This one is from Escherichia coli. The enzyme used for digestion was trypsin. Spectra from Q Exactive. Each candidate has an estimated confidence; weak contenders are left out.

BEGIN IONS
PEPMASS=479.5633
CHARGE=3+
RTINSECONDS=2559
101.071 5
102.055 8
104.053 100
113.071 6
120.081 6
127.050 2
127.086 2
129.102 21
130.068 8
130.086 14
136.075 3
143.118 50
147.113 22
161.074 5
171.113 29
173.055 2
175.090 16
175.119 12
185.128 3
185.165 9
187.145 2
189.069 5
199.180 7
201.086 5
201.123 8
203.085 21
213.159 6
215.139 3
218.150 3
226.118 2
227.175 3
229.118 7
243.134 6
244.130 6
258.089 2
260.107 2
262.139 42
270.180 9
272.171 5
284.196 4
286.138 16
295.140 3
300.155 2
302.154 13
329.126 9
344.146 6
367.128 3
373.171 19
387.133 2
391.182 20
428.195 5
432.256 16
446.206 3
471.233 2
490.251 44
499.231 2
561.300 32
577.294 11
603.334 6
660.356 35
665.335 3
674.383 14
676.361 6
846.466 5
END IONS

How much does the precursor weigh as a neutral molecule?
1435.668 Da, obtained as 3 × (m/z − 1.00728).

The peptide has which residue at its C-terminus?
Residue: lysine (K).

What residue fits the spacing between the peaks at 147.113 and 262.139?
The peaks are 115.026 apart, matching aspartate (D) with residue mass 115.027.

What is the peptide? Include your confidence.
  MAVAESGMGIVEDK (99%)

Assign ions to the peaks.
m/z 104.053: imm. M
m/z 143.118: AV-CO internal
m/z 490.251: y4+
m/z 262.139: y2+
m/z 660.356: y6+
m/z 171.113: AV internal
m/z 147.113: y1+
m/z 129.102: y1-H2O+
m/z 203.085: b2+
m/z 391.182: y3+
m/z 373.171: y3-H2O+
m/z 175.090: a2+
m/z 130.086: y1-NH3+
m/z 302.154: b3+
m/z 185.165: IV-CO internal
m/z 270.180: GIV internal
m/z 102.055: imm. E
m/z 201.123: VE-CO internal
m/z 229.118: VE internal
m/z 244.130: y2-H2O+
m/z 213.159: IV internal
m/z 603.334: y5+
m/z 344.146: VED internal
m/z 189.069: GM internal
m/z 201.086: AE internal
m/z 161.074: GM-CO internal
m/z 300.155: VAE internal
Apparently also in the isolation window: GDLLEGISR (2+), giving b2+ 173.055, y1+ 175.119, b3+ 286.138, y4+ 432.256, y5+ 561.300, y6+ 674.383